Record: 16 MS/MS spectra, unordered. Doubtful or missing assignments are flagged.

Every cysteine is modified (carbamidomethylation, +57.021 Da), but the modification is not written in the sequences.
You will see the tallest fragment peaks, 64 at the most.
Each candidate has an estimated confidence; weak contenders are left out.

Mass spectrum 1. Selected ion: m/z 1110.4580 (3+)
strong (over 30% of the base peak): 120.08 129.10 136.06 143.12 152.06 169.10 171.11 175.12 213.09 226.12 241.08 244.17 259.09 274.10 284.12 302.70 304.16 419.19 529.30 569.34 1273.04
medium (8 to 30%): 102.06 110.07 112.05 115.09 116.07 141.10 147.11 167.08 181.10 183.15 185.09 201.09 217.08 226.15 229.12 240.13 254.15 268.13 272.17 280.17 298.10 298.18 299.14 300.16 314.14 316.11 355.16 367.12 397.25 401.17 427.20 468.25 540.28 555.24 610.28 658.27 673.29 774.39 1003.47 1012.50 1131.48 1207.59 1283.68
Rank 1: AVEEGSLPADALLSDDDES[+79.9663]DAGDRTANDDER with an M+1 precursor
Posterior probability: 0.30
Other possibilities: AVEEGSLPADALLS[+79.9663]DDDESDAGDRTANDDER with an M+1 precursor (prob. 0.20); AVEEGSLPADALLSDDDESDAGDRT[+79.9663]ANDDER with an M+1 precursor (prob. 0.10)
Assigned peaks (top candidate): y2 at 304.16, a2 at 143.12, b2 at 171.11, y1 at 175.12, internal PAD at 284.12, internal EGS at 274.10, y24-H3PO4++ at 1273.04, y3 at 419.19, b6-H2O at 555.24, y10-NH3 at 1131.48, internal PADA at 355.16, b3 at 300.16, internal SLP at 298.18, y5-NH3++ at 316.11, internal SLP-H2O at 280.17, y11++ at 610.28, internal PADAL at 468.25, E immonium at 102.06

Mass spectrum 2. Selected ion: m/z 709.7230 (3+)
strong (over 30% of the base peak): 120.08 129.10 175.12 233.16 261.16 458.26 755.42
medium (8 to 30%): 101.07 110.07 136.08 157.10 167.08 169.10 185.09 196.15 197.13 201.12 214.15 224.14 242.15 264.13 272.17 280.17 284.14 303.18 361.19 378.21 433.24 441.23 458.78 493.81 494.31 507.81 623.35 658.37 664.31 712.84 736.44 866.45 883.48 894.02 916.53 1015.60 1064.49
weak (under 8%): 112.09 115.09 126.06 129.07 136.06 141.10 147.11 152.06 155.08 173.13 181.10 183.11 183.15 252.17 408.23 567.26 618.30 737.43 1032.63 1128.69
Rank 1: QLLERIPT[+79.9663]VLQPSIPWR with an M+1 precursor
Posterior probability: 0.90
Explained intensity: 39%; Cleavages seen: 6 of 16
Assigned peaks: y6 at 755.42, y3 at 458.26, y1 at 175.12, a1 at 101.07, a2 at 214.15, y3-NH3 at 441.23, y15-H3PO4++ at 894.02, b2 at 242.15, y5 at 658.37, b2-H2O at 224.14, b6-NH3 at 736.44, b5-NH3 at 623.35, y7 at 883.48, y7-H2O++ at 433.24, y7-NH3 at 866.45, y6++ at 378.21, R-NH3 immonium at 112.09, b9-H3PO4 at 1032.63

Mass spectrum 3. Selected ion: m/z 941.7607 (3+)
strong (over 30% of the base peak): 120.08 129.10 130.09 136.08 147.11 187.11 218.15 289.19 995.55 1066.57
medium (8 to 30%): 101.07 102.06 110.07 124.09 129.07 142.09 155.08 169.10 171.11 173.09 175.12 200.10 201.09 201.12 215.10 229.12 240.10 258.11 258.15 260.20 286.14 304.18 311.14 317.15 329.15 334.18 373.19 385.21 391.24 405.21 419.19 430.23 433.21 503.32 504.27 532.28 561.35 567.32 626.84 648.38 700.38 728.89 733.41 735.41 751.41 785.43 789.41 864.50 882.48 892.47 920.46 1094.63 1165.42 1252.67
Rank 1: RFS[+79.9663]TTFDDDYAEQAVLFSSGIMLK with an M+2 precursor
Posterior probability: 0.35
Other possibilities: RFSTT[+79.9663]FDDDYAEQ[+0.9840]AVLFSSGIMLK with an M+1 precursor (prob. 0.30); RFSTT[+79.9663]FDDDYAEQAVLFSSGIMLK with an M+2 precursor (prob. 0.15); RFST[+79.9663]TFDDDYAEQAVLFSSGIMLK with an M+2 precursor (prob. 0.15)
Assigned peaks (top candidate): Y immonium at 136.08, F immonium at 120.08, y1-H2O at 129.10, y1 at 147.11, y1-NH3 at 130.09, y3 at 391.24, y8 at 882.48, b9 at 1165.42, y2 at 260.20, y7 at 735.41, Q immonium at 101.07, b2 at 304.18, internal AEQ at 329.15, E immonium at 102.06, y6 at 648.38, y10 at 1094.63, internal AEQ-H2O at 311.14, y5 at 561.35, internal SGI at 258.15

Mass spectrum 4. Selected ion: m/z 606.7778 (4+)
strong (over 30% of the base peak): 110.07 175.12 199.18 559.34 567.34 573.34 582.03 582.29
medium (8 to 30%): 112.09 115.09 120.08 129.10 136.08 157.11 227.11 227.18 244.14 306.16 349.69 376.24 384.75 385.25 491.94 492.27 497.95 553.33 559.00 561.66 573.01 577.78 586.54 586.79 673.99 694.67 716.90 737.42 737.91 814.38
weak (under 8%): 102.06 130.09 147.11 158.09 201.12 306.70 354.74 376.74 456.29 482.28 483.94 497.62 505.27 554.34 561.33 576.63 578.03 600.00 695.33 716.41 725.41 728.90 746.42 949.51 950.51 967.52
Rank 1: SRPNSRPTSIYRENS[+79.9663]YEMR with an M+1 precursor
Posterior probability: 0.20
Other possibilities: SRPNSRPTS[+79.9663]IYRENSYEMR with an M+1 precursor (prob. 0.15); SRPNSRPT[+79.9663]SIYRENSYEMR with an M+1 precursor (prob. 0.10)
Assigned peaks (top candidate): prec-H3PO4++++ 13C at 582.29, y1 at 175.12, prec-H3PO4++++ at 582.03, y2 at 306.16, b2-NH3 at 227.11, Y immonium at 136.08, R-NH3 immonium at 112.09, y1-H2O at 157.11, y13-H3PO4++ at 814.38, b6++ at 349.69, b2 at 244.14, y1-NH3 at 158.09, E immonium at 102.06

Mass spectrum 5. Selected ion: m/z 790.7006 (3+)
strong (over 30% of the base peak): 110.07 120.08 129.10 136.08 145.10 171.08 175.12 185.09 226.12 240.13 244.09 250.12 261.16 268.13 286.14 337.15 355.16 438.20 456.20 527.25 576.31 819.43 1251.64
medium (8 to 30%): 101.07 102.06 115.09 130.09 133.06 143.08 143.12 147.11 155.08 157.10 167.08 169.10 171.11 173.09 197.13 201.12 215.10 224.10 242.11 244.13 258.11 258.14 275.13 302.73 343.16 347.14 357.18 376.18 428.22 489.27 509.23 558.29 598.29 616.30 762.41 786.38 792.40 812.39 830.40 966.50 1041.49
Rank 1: TVSDDSVNFVQTFWADAPGDAK
Posterior probability: 0.15
Other possibilities: QPSTS[+79.9663]PAANGAATTTTTNGPTKSK with an M+1 precursor (prob. 0.05); QPSTSPAAN[+0.9840]GAATTTTTNGPTKS[+79.9663]K (prob. 0.05)
Assigned peaks (top candidate): y1-H2O at 129.10, F immonium at 120.08, y1 at 147.11, y5++ at 244.13, Q immonium at 101.07, y6 at 558.29, b2 at 201.12, y1-NH3 at 130.09

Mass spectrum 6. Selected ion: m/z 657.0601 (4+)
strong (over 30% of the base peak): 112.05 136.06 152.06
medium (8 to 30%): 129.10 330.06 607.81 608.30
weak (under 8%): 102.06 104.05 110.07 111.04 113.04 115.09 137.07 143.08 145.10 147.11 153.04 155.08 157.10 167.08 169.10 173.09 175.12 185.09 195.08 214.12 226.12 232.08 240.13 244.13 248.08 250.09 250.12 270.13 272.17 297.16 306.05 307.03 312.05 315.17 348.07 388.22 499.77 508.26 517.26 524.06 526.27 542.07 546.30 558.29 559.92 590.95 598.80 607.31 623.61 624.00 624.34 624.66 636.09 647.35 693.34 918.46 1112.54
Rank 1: AAATAATAS[+79.9663]PTEKPSTPKTEDEGPSK with an M+2 precursor
Posterior probability: 0.35
Other possibilities: AAATAATASPTEKPST[+79.9663]PKTEDEGPSK with an M+2 precursor (prob. 0.30); AAATAATASPTEKPS[+79.9663]TPKTEDEGPSK with an M+2 precursor (prob. 0.10); AAATAATASPTEKPSTPKT[+79.9663]EDEGPSK with an M+2 precursor (prob. 0.10)
Assigned peaks (top candidate): y1-H2O at 129.10, b2 at 143.08, a2 at 115.09, y1 at 147.11, y3-H2O++ at 157.10, b4-H2O at 297.16, E immonium at 102.06, b3 at 214.12, y5 at 517.26, b4 at 315.17, y4 at 388.22, b7 at 558.29

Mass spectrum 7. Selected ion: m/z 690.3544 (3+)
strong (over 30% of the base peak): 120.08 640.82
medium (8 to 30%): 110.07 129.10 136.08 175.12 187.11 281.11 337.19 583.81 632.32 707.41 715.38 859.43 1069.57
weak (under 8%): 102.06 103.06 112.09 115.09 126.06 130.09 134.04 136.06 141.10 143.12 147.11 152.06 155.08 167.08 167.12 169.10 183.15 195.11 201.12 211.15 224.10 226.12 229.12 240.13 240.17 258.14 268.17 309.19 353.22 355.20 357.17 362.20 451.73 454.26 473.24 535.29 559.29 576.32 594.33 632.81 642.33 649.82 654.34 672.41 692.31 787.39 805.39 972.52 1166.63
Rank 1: S[+79.9663]PGSLIGLPPPLGSPQQNTK with an M+1 precursor
Posterior probability: 0.95
Explained intensity: 29%; Cleavages seen: 9 of 19
Assigned peaks: b8-H3PO4 at 707.41, y1-H2O at 129.10, y11++ at 583.81, y6 at 715.38, y10 at 1069.57, y8 at 859.43, b7-H3PO4 at 594.33, b8 at 805.39, internal GLP at 268.17, y1 at 147.11, internal GSL-H2O at 240.13, internal GSL at 258.14, y11 at 1166.63, y1-NH3 at 130.09, y10++ at 535.29, b3-H3PO4 at 224.10, internal PGSL at 355.20, b7 at 692.31, b2-H3PO4 at 167.08, y4-NH3 at 473.24, b8-H2O at 787.39, y9 at 972.52, y3 at 362.20

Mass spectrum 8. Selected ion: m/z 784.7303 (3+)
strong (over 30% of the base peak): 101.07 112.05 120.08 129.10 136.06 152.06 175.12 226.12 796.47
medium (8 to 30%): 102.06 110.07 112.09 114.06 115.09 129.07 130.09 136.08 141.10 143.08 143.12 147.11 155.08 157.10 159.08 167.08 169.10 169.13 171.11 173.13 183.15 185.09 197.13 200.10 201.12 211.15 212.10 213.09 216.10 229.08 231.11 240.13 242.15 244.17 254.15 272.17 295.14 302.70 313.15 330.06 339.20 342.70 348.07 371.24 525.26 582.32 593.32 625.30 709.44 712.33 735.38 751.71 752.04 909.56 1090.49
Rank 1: SPQSPQSPQS[+79.9663]PQLLSPLQPVR with an M+1 precursor
Posterior probability: 0.85
Explained intensity: 25%; Cleavages seen: 9 of 20
Assigned peaks: y1 at 175.12, y7 at 796.47, Q immonium at 101.07, y6 at 709.44, b3-H2O at 295.14, y8 at 909.56, b2 at 185.09, b2-H2O at 167.08, b3 at 313.15, y3 at 371.24, internal PQL at 339.20, a2 at 157.10, R-NH3 immonium at 112.09, b7 at 712.33, b6 at 625.30

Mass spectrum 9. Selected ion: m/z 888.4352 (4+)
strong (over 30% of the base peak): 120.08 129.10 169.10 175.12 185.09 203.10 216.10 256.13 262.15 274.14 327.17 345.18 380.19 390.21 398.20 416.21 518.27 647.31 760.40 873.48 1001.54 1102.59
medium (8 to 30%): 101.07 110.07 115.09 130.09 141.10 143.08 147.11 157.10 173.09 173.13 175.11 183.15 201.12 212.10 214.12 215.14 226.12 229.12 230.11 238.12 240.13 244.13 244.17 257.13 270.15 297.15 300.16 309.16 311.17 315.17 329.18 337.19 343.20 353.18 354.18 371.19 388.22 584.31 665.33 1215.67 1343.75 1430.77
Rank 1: TTAAAPAPASTAS[+79.9663]PSSGNVEASLSQITQLLEQQSR with an M+1 precursor
Posterior probability: 0.55
Other possibilities: TTAAAPAPAS[+79.9663]TASPSSGNVEASLSQITQLLEQQSR with an M+1 precursor (prob. 0.15); TTAAAPAPASTASPS[+79.9663]SGNVEASLSQITQLLEQQSR with an M+1 precursor (prob. 0.10); TTAAAPAPAST[+79.9663]ASPSSGNVEASLSQITQLLEQQSR with an M+1 precursor (prob. 0.10)
Assigned peaks (top candidate): y5 at 647.31, y6 at 760.40, b3-H2O at 256.13, y9 at 1102.59, y4 at 518.27, b5-H2O at 398.20, b2-H2O at 185.09, y7 at 873.48, b4 at 345.18, internal AP at 169.10, y2 at 262.15, b5 at 416.21, y1 at 175.12, b3 at 274.14, b4-H2O at 327.17, y3 at 390.21, b2 at 203.10, internal SQ at 216.10, y8 at 1001.54, internal TQ at 230.11, internal APAP at 337.19, Q immonium at 101.07, internal TAA-H2O at 226.12, y10 at 1215.67, internal TAA at 244.13, internal SL at 201.12, internal AA at 143.08, internal AP-CO at 141.10, internal LEQ at 371.19, internal AAP at 240.13, internal TA at 173.09, b7 at 584.31, internal AA-CO at 115.09, y12 at 1430.77, internal TQ-H2O at 212.10, internal NV at 214.12, internal VEA at 300.16, a5 at 388.22, internal VE at 229.12, internal QIT at 343.20, internal IT at 215.14, a2 at 175.11, internal LSQ at 329.18, internal TAAA at 315.17, internal SL-CO at 173.13, internal AAAP at 311.17, internal LEQ-H2O at 353.18

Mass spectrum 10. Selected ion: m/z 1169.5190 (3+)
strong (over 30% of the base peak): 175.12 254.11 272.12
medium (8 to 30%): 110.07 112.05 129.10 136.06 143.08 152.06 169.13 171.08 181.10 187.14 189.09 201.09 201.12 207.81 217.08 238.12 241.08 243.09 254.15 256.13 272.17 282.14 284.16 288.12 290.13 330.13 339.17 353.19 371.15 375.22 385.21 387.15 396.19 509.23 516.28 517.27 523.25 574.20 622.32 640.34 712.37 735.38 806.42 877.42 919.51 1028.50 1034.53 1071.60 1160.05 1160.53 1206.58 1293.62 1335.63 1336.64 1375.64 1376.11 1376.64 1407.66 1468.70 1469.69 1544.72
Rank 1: TSTISS[+79.9663]VGTGTDTATNTATNHNSGDDLASCTVLR with an M+1 precursor
Posterior probability: 0.45
Other possibilities: TSTIS[+79.9663]SVGTGTDTATNTATNHNSGDDLASCTVLR with an M+1 precursor (prob. 0.15); TSTISSVGT[+79.9663]GTDTATNTATNHNSGDDLASCTVLR with an M+1 precursor (prob. 0.10)
Assigned peaks (top candidate): b3-H2O at 272.12, y1 at 175.12, y8 at 919.51, b4-H2O at 385.21, internal DTA at 288.12, b3 at 290.13, b2-H2O at 171.08, y6 at 735.38, y13 at 1407.66, y12 at 1293.62, b2 at 189.09, y7 at 806.42, y9 at 1034.53, y22++ at 1160.05, y14 at 1544.72, y27++ at 1375.64, y11 at 1206.58, H immonium at 110.07

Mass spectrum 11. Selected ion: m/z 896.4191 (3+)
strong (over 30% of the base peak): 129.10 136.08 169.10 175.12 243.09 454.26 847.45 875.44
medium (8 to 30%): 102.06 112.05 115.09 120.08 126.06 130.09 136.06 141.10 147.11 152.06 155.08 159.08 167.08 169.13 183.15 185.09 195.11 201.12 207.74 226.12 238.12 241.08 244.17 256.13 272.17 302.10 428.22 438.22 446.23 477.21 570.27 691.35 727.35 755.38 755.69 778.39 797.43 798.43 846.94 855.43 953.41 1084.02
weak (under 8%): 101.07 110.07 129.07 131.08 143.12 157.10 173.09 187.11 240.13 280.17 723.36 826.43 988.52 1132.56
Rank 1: unknown

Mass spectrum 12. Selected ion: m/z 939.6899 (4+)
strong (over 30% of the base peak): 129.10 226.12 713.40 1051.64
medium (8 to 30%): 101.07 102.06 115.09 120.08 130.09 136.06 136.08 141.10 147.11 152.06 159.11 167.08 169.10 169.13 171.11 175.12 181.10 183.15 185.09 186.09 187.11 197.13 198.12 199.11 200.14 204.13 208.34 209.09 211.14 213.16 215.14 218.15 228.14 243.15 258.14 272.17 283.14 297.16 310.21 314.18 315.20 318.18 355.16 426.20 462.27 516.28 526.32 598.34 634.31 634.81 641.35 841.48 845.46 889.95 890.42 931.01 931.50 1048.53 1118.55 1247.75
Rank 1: NKASATDS[+79.9663]ANES[+79.9663]ESAAAKPQEASTPVPIKPQAVNGK with an M+2 precursor
Posterior probability: 0.10
Other possibilities: NKASATDS[+79.9663]ANESES[+79.9663]AAAKPQEASTPVPIKPQAVNGK with an M+2 precursor (prob. 0.10); NKAS[+79.9663]ATDSANES[+79.9663]ESAAAKPQEASTPVPIKPQAVNGK with an M+2 precursor (prob. 0.10); NKASAT[+79.9663]DSANES[+79.9663]ESAAAKPQEASTPVPIKPQAVNGK with an M+2 precursor (prob. 0.10)
Assigned peaks (top candidate): y1-H2O at 129.10, b2-NH3 at 226.12, y7 at 713.40, y10 at 1051.64, y10++ at 526.32, y1 at 147.11, internal VPI at 310.21, b2 at 243.15, b3-NH3 at 297.16, y2-NH3 at 187.11, Q immonium at 101.07, y1-NH3 at 130.09, internal PQEA at 426.20, E immonium at 102.06, y2 at 204.13, y3 at 318.18, internal PQE at 355.16, b3 at 314.18, y18++ at 931.01, y12 at 1247.75

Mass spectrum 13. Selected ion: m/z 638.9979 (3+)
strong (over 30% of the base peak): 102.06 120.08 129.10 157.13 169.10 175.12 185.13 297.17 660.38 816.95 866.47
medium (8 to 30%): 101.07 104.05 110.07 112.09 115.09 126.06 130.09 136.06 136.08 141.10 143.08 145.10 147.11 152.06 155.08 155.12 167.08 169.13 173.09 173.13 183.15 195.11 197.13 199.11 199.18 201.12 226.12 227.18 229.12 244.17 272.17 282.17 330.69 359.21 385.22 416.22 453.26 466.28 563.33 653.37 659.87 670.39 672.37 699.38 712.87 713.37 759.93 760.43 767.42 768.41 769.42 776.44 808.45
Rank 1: ALNSIVRQS[+79.9663]PPPITGER
Posterior probability: 0.85
Precursor error: -0.3 ppm; Explained intensity: 34%; Cleavages seen: 5 of 16
Assigned peaks: a2 at 157.13, y8 at 866.47, y1 at 175.12, y15-H3PO4++ at 816.95, E immonium at 102.06, b2 at 185.13, y6 at 672.37, Q immonium at 101.07, y7 at 769.42, y12-H3PO4++ at 659.87, y14-H3PO4++ 13C at 760.43, y14-H3PO4++ at 759.93, y7++ at 385.22, R-NH3 immonium at 112.09

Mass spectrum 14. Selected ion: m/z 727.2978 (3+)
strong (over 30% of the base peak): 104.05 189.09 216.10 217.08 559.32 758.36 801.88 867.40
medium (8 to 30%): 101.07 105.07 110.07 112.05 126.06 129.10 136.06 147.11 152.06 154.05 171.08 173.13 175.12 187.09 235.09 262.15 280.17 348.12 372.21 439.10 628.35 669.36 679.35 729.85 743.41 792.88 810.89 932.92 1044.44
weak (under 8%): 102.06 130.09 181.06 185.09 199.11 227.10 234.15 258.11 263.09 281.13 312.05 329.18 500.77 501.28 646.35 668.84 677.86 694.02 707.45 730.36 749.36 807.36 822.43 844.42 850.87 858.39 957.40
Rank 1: SEMMSGGSNAERS[+79.9663]ESPSISR with an M+1 precursor
Posterior probability: 0.65
Other possibilities: SEMMSGGSNAERSES[+79.9663]PSISR with an M+1 precursor (prob. 0.25); SEMMSGGS[+79.9663]NAERSESPSISR with an M+1 precursor (prob. 0.05)
Assigned peaks (top candidate): b2 at 217.08, y16-H3PO4++ at 801.88, a2 at 189.09, y5 at 559.32, y17-H3PO4++ at 867.40, M immonium at 104.05, y1 at 175.12, b3 at 348.12, y18-H3PO4++ at 932.92, y2 at 262.15, y14-H3PO4++ at 729.85, internal MM-CO at 235.09, y5++ at 280.17, y6 at 646.35, E immonium at 102.06, internal SP at 185.09, internal MM at 263.09, y9-H3PO4++ at 500.77, y8-H3PO4 at 844.42, y16++ at 850.87

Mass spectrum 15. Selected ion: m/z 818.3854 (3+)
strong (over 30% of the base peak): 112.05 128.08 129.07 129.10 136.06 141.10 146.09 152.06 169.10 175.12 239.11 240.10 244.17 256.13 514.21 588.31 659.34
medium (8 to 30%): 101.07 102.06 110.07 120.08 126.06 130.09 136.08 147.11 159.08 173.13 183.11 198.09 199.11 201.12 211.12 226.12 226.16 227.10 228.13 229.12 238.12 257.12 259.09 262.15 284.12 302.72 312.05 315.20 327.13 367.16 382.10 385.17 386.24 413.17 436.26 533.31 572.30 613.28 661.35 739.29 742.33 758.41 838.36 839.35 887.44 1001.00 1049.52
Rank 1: QQPPPLQPHPQFSSQS[+79.9663]PTQSR with an M+1 precursor
Posterior probability: 0.40
Other possibilities: QQPPPLQPHPQFSS[+79.9663]QSPTQSR with an M+1 precursor (prob. 0.25); QQPPPLQPHPQFS[+79.9663]SQSPTQSR with an M+1 precursor (prob. 0.15)
Assigned peaks (top candidate): y5 at 588.31, y1 at 175.12, b2-H2O at 239.11, b2-NH3 at 240.10, b2 at 257.12, a1 at 101.07, y18-H3PO4++ at 1001.00, F immonium at 120.08, H immonium at 110.07, y2 at 262.15, y19-H3PO4++ at 1049.52

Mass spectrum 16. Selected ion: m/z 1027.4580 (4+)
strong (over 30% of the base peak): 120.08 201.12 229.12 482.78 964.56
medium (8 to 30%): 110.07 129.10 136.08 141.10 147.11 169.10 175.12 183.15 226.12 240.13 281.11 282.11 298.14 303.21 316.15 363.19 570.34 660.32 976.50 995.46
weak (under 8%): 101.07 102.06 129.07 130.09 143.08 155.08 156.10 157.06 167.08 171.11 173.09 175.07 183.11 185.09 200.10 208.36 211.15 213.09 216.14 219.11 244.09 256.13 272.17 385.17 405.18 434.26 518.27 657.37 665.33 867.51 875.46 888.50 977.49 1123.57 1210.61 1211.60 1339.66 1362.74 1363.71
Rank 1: DISSSSMS[+79.9663]GSLELSKEDKDGDFAEGLESFTSKPAESEK with an M+2 precursor
Posterior probability: 0.20
Other possibilities: DISSSS[+79.9663]MSGSLELSKEDKDGDFAEGLESFTSKPAESEK with an M+2 precursor (prob. 0.15); DISSSSMSGS[+79.9663]LELSKEDKDGDFAEGLESFTSKPAESEK with an M+2 precursor (prob. 0.15); DISSSSMSGSLELS[+79.9663]KEDKDGDFAEGLESFTSKPAESEK with an M+2 precursor (prob. 0.10)
Assigned peaks (top candidate): a2 at 201.12, F immonium at 120.08, b2 at 229.12, y6 at 660.32, y1-H2O at 129.10, b3-H2O at 298.14, y9 at 976.50, y1 at 147.11, b3 at 316.15, y3 at 363.19, y11 at 1210.61, y3-H2O++ at 173.09, y8 at 875.46, y1-NH3 at 130.09, b4-H2O at 385.17, y12 at 1339.66, internal FAEG at 405.18, y10 at 1123.57, E immonium at 102.06

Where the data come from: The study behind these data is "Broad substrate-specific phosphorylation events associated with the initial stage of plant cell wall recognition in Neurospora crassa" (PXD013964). The sample comes from Neurospora crassa. The proteins were cleaved with trypsin. Instrument: Q Exactive.